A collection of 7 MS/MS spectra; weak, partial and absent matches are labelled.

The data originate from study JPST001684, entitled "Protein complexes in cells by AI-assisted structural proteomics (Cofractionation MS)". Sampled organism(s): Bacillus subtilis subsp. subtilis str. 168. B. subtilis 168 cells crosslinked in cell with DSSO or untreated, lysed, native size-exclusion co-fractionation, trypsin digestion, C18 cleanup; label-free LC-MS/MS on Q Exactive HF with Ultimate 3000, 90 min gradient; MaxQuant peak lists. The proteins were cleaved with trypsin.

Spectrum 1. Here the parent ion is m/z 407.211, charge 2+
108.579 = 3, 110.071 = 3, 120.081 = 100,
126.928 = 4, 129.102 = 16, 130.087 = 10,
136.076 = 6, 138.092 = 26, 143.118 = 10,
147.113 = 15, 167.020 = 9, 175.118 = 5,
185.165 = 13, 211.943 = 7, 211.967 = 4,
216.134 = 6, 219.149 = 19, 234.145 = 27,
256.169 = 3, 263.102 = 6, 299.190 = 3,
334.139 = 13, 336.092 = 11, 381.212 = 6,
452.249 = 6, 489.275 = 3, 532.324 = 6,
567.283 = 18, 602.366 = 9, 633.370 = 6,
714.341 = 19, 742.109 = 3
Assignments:
147.113  y1
234.145  y2
381.212  y3
452.249  y4
567.283  y5
714.341  y6
129.102  y1-H2O
130.087  y1-NH3
216.134  y2-H2O
219.149  a2
263.102  internal-FD
334.139  internal-FDA
120.081  imm(F)
Match: VFDAFSK
Assignment confidence: 98%
Also possible: nothing close
Calculated monoisotopic mass: 812.4069 Da | Bond coverage: 6 of 6

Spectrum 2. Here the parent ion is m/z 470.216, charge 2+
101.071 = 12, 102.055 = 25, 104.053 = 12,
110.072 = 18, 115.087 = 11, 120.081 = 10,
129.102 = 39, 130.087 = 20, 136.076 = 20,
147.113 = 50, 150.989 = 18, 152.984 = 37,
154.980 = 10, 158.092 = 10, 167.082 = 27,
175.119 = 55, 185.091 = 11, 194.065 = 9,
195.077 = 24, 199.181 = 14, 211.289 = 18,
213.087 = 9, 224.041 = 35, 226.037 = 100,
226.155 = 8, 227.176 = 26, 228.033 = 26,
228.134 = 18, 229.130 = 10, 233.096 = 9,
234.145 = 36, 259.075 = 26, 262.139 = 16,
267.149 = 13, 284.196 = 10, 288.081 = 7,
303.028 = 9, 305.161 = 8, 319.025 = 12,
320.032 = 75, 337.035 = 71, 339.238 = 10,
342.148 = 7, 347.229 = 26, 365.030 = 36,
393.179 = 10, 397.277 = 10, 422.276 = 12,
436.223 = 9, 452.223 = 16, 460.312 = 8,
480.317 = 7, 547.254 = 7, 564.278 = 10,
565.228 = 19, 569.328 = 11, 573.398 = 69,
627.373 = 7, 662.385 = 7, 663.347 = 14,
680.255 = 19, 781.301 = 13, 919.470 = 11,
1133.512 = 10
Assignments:
147.113  y1
436.223  y4
564.278  y5
663.347  y6
129.102  y1-H2O
130.087  y1-NH3
547.254  y5-NH3
213.087  b2-CH4SO
259.075  b2-H2O
102.055  a1
101.071  imm(Q)
104.053  imm(M)
Match: EM[Oxidation]VQSMAK
Assignment confidence: 75%
Also possible: nothing close

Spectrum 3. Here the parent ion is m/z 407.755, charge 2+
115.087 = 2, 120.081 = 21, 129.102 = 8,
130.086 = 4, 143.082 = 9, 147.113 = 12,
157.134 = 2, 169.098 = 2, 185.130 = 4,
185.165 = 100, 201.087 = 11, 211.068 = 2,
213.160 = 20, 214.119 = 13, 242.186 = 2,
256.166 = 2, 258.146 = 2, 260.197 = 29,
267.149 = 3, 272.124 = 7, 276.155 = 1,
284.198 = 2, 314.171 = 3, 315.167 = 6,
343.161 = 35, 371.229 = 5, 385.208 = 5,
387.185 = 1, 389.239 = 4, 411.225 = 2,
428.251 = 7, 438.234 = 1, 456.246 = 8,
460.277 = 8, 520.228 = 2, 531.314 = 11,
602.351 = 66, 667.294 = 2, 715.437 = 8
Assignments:
147.113  y1
260.197  y2
389.239  y3
460.277  y4
531.314  y5
602.351  y6
715.437  y7
213.160  b2
284.198  b3
129.102  y1-H2O
130.086  y1-NH3
242.186  y2-H2O
371.229  y3-H2O
185.165  a2
115.087  internal-AA-CO
143.082  internal-AA
157.134  internal-IA-CO
185.130  internal-IA
201.087  internal-AE
214.119  internal-AAA
256.166  internal-IAA
272.124  internal-AAE
314.171  internal-AEI
343.161  internal-AAAE
385.208  internal-AAEI
Match: VIAAAEIK
Assignment confidence: 99%
Also possible: nothing close
Calculated monoisotopic mass: 813.4960 Da | Bond coverage: 7 of 7

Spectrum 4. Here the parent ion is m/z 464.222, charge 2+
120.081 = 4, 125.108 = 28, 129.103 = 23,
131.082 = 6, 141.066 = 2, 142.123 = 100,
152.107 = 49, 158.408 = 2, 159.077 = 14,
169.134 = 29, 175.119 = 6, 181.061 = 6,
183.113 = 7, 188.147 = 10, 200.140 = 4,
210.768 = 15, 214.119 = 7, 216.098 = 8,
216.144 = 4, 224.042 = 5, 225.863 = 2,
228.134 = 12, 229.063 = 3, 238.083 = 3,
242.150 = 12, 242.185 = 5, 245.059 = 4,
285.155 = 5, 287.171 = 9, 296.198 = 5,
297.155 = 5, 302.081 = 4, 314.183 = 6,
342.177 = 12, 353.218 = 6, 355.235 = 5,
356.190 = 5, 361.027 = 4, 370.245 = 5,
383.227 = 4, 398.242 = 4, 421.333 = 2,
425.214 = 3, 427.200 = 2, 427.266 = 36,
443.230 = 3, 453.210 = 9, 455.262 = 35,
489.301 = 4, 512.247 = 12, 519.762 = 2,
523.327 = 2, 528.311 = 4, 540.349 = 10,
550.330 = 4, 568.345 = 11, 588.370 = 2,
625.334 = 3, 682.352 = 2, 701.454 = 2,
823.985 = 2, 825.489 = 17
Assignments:
175.119  y1
425.214  y3
512.247  y4
625.334  y5
682.352  y6
229.063  b2-NH3
Match: MNGLSYSR
Assignment confidence: 80%
Also possible: nothing close

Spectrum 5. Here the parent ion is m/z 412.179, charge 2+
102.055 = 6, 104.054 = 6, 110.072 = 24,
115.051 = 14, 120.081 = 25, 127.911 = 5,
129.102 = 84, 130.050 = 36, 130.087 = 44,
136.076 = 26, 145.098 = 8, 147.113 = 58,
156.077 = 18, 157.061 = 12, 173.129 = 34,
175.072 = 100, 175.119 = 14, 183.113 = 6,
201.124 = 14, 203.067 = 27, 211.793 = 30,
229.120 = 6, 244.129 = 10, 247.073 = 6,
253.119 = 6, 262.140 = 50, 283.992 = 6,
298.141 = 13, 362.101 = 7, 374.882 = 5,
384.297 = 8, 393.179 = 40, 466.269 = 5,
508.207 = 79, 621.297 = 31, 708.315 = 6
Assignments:
147.113  y1
262.140  y2
393.179  y3
508.207  y4
621.297  y5
708.315  y6
203.067  b2
129.102  y1-H2O
130.087  y1-NH3
244.129  y2-H2O
298.141  b3-H2O
175.072  a2
173.129  internal-SL-CO
183.113  internal-SL-H2O
201.124  internal-SL
229.120  internal-LD
362.101  internal-DMD
104.054  imm(M)
Match: DSLDMDK
Assignment confidence: 98%
Also possible: nothing close
Calculated monoisotopic mass: 822.3429 Da | Bond coverage: 6 of 6

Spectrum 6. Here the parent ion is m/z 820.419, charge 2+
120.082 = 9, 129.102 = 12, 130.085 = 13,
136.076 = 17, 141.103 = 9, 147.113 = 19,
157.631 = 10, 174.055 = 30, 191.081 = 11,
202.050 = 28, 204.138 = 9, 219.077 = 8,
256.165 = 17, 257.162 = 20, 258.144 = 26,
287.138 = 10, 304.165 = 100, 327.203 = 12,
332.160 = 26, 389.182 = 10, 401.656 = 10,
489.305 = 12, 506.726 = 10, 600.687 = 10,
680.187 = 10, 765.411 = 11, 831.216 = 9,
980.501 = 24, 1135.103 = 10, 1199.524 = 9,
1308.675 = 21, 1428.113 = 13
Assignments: no assignments
Match: no peptide assigned

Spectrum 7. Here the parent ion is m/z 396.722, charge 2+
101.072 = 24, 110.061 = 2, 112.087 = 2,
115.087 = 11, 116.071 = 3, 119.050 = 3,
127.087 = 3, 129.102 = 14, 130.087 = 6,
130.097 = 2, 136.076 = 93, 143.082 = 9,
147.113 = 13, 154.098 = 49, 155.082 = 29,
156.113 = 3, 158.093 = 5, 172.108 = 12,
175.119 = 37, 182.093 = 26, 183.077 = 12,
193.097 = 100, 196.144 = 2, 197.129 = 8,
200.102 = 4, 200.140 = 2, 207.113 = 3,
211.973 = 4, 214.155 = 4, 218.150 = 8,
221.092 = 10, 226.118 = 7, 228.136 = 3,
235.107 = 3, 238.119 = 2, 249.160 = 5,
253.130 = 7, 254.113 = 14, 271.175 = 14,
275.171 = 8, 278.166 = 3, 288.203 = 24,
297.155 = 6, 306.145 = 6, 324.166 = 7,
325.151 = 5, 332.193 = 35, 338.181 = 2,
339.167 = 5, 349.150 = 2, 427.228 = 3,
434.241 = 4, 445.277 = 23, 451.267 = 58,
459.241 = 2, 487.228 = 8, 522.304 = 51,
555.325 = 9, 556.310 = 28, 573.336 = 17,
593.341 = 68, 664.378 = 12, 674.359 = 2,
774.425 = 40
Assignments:
175.119  y1
288.203  y2
451.267  y3
522.304  y4
593.341  y5
664.378  y6
200.102  b2
158.093  y1-NH3
271.175  y2-NH3
434.241  y3-NH3
182.093  b2-H2O
183.077  b2-NH3
253.130  b3-H2O
254.113  b3-NH3
324.166  b4-H2O
325.151  b4-NH3
487.228  b5-H2O
101.072  a1
172.108  a2
115.087  internal-AA-CO
143.082  internal-AA
207.113  internal-AY-CO
235.107  internal-AY
306.145  internal-AAY
112.087  imm(R-NH3)
136.076  imm(Y)
Match: QAAAYIR
Assignment confidence: 95%
Also possible: nothing close
Calculated monoisotopic mass: 791.4290 Da | Bond coverage: 6 of 6